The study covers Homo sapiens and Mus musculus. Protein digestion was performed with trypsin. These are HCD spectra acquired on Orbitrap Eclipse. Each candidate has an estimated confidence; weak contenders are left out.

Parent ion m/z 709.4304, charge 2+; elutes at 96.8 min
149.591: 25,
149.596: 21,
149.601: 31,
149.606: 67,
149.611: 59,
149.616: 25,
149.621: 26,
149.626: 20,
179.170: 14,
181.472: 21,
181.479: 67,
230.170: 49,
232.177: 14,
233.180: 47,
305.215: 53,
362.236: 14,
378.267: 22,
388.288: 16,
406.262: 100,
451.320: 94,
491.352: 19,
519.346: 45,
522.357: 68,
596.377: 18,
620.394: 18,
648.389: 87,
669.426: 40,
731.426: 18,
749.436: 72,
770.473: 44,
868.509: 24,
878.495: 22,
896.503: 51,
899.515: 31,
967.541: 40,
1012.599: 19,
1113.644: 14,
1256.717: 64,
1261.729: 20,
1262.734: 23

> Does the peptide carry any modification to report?
Yes. To be listed: a TMTpro tag on the N-terminus and a TMTpro tag on K7.

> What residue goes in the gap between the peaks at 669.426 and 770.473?
They sit 101.047 apart, and that matches threonine (T) (residue mass 101.048).

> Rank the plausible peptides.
{"(tmtpro)-TIETFAK(tmtpro)": 0.99}

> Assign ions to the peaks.
cleaved tag at 305.215, a1 at 378.267, b1 at 406.262, y1 at 451.320, a2 at 491.352, b2 at 519.346, y2 at 522.357, a3 at 620.394, b3 at 648.389, y3 at 669.426, b4-H2O at 731.426, b4 at 749.436, y4 at 770.473, a5 at 868.509, b5-H2O at 878.495, b5 at 896.503, y5 at 899.515, b6 at 967.541, y6 at 1012.599